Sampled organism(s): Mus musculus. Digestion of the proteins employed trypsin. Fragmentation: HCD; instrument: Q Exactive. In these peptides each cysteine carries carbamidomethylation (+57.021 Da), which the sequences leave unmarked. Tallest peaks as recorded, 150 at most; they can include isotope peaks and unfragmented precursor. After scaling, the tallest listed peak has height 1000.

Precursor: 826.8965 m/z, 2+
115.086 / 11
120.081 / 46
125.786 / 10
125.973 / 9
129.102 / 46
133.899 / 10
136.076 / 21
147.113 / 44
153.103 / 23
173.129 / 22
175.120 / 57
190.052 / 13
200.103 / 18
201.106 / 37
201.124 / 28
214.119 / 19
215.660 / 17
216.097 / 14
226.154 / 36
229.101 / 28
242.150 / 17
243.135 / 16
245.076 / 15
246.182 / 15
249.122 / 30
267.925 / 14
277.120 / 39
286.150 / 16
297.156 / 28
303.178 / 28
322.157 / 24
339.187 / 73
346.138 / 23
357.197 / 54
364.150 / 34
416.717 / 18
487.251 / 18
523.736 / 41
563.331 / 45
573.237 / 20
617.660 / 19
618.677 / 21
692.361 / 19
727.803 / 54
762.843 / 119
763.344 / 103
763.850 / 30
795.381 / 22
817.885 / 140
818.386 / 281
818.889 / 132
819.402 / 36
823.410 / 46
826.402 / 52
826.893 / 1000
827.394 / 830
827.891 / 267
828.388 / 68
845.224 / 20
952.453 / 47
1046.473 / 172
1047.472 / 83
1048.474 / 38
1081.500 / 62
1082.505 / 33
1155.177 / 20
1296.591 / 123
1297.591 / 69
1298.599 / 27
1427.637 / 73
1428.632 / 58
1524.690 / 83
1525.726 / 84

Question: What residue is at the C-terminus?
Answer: The residue is arginine (R).

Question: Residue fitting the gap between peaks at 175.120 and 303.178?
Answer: The interval measures 128.058 and matches glutamine (Q), residue mass 128.059.

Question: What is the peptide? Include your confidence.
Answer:
* KPMSQEEMEFIQR, 0.99

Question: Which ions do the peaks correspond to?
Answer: 826.893: precursor 2+, 827.394: precursor 2+ 13C, 818.386: precursor-NH3 2+, 827.891: precursor 2+ 13C2, 817.885: precursor-H2O 2+, 818.889: precursor-NH3 2+ 13C, 1296.591: y10, 762.843: y12 2+, 763.344: y12 2+ 13C, 1524.690: y12, 1427.637: y11, 339.187: b3-H2O, 1297.591: y10 13C, 828.388: precursor 2+ 13C3, 1081.500: y8, 1428.632: y11 13C, 175.120: y1, 357.197: b3, 952.453: y7, 823.410: y6, 120.081: imm(F), 563.331: y4, 277.120: int(EF), 201.106: int(PM-CO), 226.154: b2, 1082.505: y8 13C, 249.122: int(EF-CO), 763.850: y12 2+ 13C2, 229.101: int(PM), 303.178: y2, 1298.599: y10 13C2, 573.237: int(PMSQE), 692.361: y5, 242.150: int(IQ), 286.150: y2-NH3, 216.097: int(SQ)

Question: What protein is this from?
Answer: Alpha-ketoglutarate dehydrogenase component 4 (Kgd4, Q9CQX8), residues 86 to 98 (other genes whose proteins hold it: 1).